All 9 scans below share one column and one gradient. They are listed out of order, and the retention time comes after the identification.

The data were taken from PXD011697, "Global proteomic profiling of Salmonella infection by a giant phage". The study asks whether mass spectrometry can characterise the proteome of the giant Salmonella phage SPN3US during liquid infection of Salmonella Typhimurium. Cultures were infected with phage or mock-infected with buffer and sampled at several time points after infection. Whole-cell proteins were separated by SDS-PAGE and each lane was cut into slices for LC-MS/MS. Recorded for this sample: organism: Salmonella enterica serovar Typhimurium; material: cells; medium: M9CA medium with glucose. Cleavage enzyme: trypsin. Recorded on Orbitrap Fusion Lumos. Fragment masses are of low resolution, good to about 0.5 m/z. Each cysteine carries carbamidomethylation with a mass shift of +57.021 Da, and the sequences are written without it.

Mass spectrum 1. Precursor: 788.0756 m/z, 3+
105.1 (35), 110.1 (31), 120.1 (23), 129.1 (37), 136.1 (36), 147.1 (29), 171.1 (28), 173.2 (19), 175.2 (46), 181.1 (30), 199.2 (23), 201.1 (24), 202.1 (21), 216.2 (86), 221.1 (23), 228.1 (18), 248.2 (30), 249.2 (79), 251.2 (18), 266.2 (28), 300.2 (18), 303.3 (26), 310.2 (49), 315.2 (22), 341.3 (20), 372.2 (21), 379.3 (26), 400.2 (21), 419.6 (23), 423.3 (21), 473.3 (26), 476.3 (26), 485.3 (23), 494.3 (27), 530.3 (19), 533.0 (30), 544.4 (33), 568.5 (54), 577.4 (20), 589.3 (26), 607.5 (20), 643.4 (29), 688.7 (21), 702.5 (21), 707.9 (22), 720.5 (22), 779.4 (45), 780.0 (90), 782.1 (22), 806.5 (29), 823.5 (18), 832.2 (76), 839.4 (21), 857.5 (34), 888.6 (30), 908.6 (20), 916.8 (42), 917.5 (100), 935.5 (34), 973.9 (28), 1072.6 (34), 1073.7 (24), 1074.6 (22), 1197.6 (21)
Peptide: SQSNLGITFNDLHEYVAGLKR
Posterior probability: 99%
Fragment assignments: 175.2 (y1) | 303.3 (y2) | 473.3 (y4) | 544.4 (y5) | 643.4 (y6) | 806.5 (y7) | 935.5 (y8) | 1072.6 (y9) | 707.9 (y12^2+) | 832.2 (y14^2+) | 888.6 (y15^2+) | 917.5 (y16^2+) | 216.2 (b2) | 530.3 (b5) | 589.3 (b11^2+) | 199.2 (b2-NH3) | 400.2 (b4-NH3) | 973.9 (y17^2+ or b18^2+) | 110.1 (imm. H) | 120.1 (imm. F) | 136.1 (imm. Y) | 1073.7 (y9 13C)
tR = 83.6 min

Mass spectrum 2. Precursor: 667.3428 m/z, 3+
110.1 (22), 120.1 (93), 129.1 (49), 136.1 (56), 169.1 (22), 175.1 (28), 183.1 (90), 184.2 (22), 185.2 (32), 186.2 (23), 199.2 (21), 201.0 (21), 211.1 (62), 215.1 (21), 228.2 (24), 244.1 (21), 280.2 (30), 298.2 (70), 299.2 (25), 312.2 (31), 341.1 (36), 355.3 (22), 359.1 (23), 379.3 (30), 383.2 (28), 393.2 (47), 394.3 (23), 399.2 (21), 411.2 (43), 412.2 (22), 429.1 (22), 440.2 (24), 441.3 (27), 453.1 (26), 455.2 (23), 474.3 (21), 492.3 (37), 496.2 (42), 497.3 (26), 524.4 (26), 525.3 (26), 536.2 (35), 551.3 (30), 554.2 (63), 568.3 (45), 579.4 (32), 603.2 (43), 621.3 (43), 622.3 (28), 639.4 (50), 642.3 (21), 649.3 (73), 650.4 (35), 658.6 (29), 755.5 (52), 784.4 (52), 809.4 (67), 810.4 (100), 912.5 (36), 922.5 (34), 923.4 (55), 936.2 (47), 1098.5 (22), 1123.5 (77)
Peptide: KVDAIDLFADGAYELFGR
Posterior probability: 99%
Fragment assignments: 175.1 (y1) | 379.3 (y3) | 492.3 (y4) | 621.3 (y5) | 784.4 (y6) | 912.5 (y8) | 1098.5 (y10) | 228.2 (b2) | 642.3 (b6) | 755.5 (b7) | 215.1 (y2-NH3) | 474.3 (y4-H2O) | 211.1 (b2-NH3) | 120.1 (imm. F) | 136.1 (imm. Y)
tR = 123.9 min

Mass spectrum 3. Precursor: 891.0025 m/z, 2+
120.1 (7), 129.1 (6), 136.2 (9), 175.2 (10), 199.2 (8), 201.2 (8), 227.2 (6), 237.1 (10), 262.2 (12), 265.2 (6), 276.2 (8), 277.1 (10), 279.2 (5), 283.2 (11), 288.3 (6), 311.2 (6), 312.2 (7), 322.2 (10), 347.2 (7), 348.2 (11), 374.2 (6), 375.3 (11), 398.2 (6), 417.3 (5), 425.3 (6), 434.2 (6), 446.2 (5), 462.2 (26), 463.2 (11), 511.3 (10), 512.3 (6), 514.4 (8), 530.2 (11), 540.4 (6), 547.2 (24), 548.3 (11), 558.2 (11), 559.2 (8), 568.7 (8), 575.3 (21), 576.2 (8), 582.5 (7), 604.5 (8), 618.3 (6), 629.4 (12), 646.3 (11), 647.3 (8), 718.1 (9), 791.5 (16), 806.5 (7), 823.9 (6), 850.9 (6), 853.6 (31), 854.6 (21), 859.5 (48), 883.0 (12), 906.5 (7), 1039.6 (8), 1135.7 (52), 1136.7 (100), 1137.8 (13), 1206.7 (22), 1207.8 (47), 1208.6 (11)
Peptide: AEM(+15.99)NIAPGKPLELLLR
Posterior probability: 99%
Fragment assignments: 175.2 (y1) | 288.3 (y2) | 514.4 (y4) | 853.6 (y7) | 1135.7 (y10) | 568.7 (y10^2+) | 1206.7 (y11) | 791.5 (y14^2+) | 201.2 (b2) | 348.2 (b3) | 462.2 (b4) | 575.3 (b5) | 646.3 (b6) | 558.2 (b5-NH3) | 434.2 (a4) | 547.2 (a5) | 618.3 (a6) | 576.2 (b5 13C) | 854.6 (y7 13C)
tR = 77.9 min

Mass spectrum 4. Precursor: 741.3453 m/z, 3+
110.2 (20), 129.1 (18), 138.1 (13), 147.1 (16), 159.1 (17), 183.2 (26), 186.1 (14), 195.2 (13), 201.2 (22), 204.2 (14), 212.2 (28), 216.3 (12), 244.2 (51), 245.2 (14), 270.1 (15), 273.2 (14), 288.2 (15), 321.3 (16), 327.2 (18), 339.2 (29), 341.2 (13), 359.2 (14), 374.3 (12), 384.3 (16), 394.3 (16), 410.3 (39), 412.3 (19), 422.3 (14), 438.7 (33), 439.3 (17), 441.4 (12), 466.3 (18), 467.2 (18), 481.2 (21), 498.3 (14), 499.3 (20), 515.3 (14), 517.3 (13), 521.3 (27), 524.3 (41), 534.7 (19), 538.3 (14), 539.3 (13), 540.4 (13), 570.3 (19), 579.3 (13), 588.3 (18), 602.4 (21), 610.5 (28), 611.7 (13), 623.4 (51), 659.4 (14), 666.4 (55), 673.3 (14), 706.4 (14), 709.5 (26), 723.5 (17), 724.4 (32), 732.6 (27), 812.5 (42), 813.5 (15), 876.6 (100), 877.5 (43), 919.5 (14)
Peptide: ASAESAAAESQASGQPISLM(+15.99)DGK
Posterior probability: 99%
Fragment assignments: 147.1 (y1) | 204.2 (y2) | 466.3 (y4) | 579.3 (y5) | 666.4 (y6) | 876.6 (y8) | 610.5 (y12^2+) | 159.1 (b2) | 359.2 (b4) | 517.3 (b6) | 588.3 (b7) | 659.4 (b8) | 129.1 (y1-H2O) | 186.1 (y2-H2O) | 212.2 (b3-H2O) | 341.2 (b4-H2O) | 499.3 (b6-H2O) | 570.3 (b7-H2O) | 438.7 (y8^2+ or b10^2+) | 877.5 (y8 13C)
tR = 48.0 min

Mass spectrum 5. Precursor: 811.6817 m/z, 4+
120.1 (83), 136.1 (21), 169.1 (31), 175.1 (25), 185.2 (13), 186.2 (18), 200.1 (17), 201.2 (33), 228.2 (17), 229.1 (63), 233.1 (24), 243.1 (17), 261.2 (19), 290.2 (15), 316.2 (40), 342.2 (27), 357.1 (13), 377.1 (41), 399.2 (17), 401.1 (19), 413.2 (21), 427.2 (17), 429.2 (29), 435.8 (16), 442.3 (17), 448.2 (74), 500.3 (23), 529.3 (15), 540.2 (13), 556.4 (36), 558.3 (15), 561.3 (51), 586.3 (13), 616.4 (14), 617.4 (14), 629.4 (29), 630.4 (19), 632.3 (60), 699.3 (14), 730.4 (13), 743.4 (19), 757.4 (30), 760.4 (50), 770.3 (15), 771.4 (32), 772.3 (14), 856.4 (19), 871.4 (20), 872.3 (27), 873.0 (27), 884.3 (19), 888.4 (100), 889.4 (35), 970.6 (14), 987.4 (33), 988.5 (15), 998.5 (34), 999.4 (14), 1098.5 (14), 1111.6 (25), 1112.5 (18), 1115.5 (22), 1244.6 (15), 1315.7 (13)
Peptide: VEIAGPGFINIFLEPAFLAEQVQQALASDR
Posterior probability: 99%
Fragment assignments: 175.1 (y1) | 290.2 (y2) | 377.1 (y3) | 448.2 (y4) | 561.3 (y5) | 632.3 (y6) | 760.4 (y7) | 888.4 (y8) | 987.4 (y9) | 1115.5 (y10) | 558.3 (y10^2+) | 1244.6 (y11) | 1315.7 (y12) | 872.3 (y16^2+) | 229.1 (b2) | 342.2 (b3) | 413.2 (b4) | 771.4 (b8) | 884.3 (b9) | 998.5 (b10) | 1111.6 (b11) | 556.4 (b11^2+) | 871.4 (y8-NH3) | 1098.5 (y10-NH3) | 201.2 (a2) | 743.4 (a8 or y7-NH3) | 120.1 (imm. F) | 772.3 (b8 13C) | 889.4 (y8 13C) | 988.5 (y9 13C) | 999.4 (b10 13C) | 1112.5 (b11 13C)
tR = 145.5 min

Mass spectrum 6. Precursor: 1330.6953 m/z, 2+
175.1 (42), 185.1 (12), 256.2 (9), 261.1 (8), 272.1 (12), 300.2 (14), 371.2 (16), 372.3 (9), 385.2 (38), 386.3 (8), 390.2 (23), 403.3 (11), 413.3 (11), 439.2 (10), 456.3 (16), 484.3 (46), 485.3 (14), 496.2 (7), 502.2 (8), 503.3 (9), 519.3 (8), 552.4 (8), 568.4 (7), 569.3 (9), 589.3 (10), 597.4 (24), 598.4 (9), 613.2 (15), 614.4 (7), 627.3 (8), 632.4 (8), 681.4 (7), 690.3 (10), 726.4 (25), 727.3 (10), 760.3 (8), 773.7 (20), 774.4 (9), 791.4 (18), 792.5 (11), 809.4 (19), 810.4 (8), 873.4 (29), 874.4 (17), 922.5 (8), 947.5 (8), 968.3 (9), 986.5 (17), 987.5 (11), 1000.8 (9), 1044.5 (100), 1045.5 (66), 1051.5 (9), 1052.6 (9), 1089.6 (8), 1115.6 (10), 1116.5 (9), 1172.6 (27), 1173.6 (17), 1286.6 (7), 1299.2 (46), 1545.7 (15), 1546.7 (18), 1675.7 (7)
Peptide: LAAEVLEM(+15.99)IEPYIKPGVTTGELDR
Posterior probability: 99%
Fragment assignments: 175.1 (y1) | 403.3 (y3) | 589.3 (y5) | 690.3 (y6) | 791.4 (y7) | 947.5 (y9) | 1044.5 (y10) | 1172.6 (y11) | 1545.7 (y14) | 773.7 (y14^2+) | 1089.6 (y19^2+) | 185.1 (b2) | 256.2 (b3) | 385.2 (b4) | 484.3 (b5) | 597.4 (b6) | 726.4 (b7) | 873.4 (b8) | 986.5 (b9) | 1115.6 (b10) | 272.1 (y2-H2O) | 774.4 (y7-NH3) | 456.3 (a5) | 569.3 (a6) | 386.3 (b4 13C) | 485.3 (b5 13C) | 598.4 (b6 13C) | 727.3 (b7 13C) | 792.5 (y7 13C) | 874.4 (b8 13C) | 987.5 (b9 13C) | 1045.5 (y10 13C) | 1173.6 (y11 13C) | 1546.7 (y14 13C)
tR = 91.8 min

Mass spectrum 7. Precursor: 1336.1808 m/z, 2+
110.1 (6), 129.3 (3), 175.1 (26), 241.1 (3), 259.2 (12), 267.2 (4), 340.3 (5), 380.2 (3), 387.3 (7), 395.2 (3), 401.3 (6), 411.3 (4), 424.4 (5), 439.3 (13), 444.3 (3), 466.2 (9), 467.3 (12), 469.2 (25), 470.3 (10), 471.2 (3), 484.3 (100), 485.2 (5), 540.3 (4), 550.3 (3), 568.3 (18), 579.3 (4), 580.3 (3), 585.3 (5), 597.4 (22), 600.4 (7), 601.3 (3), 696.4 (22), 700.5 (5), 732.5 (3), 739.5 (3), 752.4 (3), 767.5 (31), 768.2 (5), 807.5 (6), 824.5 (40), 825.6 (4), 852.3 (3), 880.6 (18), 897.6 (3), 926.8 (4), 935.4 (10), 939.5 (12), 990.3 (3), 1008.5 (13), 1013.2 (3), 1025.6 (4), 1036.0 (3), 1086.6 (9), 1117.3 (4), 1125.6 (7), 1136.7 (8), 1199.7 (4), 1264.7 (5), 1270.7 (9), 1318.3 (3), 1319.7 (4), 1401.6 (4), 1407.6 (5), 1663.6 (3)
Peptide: STIHEQALQQQHALFDQVLPPDR
Posterior probability: 99%
Fragment assignments: 175.1 (y1) | 387.3 (y3) | 484.3 (y4) | 597.4 (y5) | 824.5 (y7) | 939.5 (y8) | 1086.6 (y9) | 1199.7 (y10) | 1270.7 (y11) | 1117.3 (y19^2+) | 439.3 (b4) | 568.3 (b5) | 767.5 (b7) | 880.6 (b8) | 1008.5 (b9) | 1136.7 (b10) | 1264.7 (b11) | 1401.6 (b12) | 466.2 (y4-H2O) | 467.3 (y4-NH3) | 579.3 (y5-H2O) | 807.5 (y7-NH3) | 550.3 (b5-H2O) | 411.3 (a4) | 540.3 (a5) | 739.5 (a7) | 696.4 (y6 or b6) | 110.1 (imm. H) | 485.2 (y4 13C) | 825.6 (y7 13C)
tR = 69.4 min

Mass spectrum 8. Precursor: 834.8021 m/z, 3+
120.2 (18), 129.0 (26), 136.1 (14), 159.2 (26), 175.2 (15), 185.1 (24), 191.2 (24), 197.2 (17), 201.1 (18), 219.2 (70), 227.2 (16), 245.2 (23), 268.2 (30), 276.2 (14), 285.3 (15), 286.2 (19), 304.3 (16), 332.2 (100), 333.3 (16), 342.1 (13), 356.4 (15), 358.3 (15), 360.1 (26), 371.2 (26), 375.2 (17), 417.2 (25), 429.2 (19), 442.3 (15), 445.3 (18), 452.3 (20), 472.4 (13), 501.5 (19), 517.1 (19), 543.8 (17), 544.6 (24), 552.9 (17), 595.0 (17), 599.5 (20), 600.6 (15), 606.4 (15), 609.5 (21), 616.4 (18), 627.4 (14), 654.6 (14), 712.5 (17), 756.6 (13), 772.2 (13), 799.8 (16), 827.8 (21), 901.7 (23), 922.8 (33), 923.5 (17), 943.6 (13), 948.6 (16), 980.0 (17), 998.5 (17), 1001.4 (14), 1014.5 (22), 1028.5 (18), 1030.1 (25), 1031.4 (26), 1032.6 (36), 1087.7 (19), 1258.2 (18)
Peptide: M(+15.99)ALIVDPM(+15.99)LATGGSVIATIDLLKK
Posterior probability: 99%
Fragment assignments: 501.5 (y4) | 616.4 (y5) | 901.7 (y8) | 922.8 (y18^2+) | 980.0 (y19^2+) | 1030.1 (y20^2+) | 219.2 (b2) | 332.2 (b3) | 445.3 (b4) | 756.6 (b7) | 1087.7 (b10) | 599.5 (y5-NH3) | 712.5 (y6-NH3) | 201.1 (b2-H2O) | 120.2 (a1) | 191.2 (a2) | 304.3 (a3) | 544.6 (b5 or b10^2+)
tR = 100.9 min

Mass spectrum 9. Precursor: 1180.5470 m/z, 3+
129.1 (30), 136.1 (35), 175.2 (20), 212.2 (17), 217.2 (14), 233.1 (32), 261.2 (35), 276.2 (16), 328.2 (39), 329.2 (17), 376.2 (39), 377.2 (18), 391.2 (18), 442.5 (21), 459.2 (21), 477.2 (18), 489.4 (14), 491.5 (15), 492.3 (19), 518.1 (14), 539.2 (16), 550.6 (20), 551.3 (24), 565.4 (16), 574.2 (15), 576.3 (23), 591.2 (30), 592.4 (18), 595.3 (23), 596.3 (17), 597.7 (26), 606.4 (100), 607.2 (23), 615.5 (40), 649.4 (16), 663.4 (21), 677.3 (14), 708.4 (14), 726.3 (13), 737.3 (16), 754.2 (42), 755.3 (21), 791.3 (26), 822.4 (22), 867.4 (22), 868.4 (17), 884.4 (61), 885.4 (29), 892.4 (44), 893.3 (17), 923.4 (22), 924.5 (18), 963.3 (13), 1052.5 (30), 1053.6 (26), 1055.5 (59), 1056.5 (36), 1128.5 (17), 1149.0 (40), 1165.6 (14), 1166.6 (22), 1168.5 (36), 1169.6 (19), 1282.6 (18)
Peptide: M(+15.99)LQEHDNPFTLYPYDTNYLIYTNTSDLNK
Posterior probability: 98%
Fragment assignments: 489.4 (y4) | 576.3 (y5) | 677.3 (y6) | 791.3 (y7) | 892.4 (y8) | 1055.5 (y9) | 1168.5 (y10) | 518.1 (b4) | 328.2 (b5^2+) | 884.4 (b7) | 491.5 (b8^2+) | 1128.5 (b9) | 615.5 (b10^2+) | 129.1 (y1-H2O) | 867.4 (b7-NH3) | 963.3 (b8-H2O) | 233.1 (a2) | 261.2 (y2 or b2) | 136.1 (imm. Y) | 885.4 (b7 13C) | 893.3 (y8 13C) | 1056.5 (y9 13C) | 1169.6 (y10 13C)
tR = 90.3 min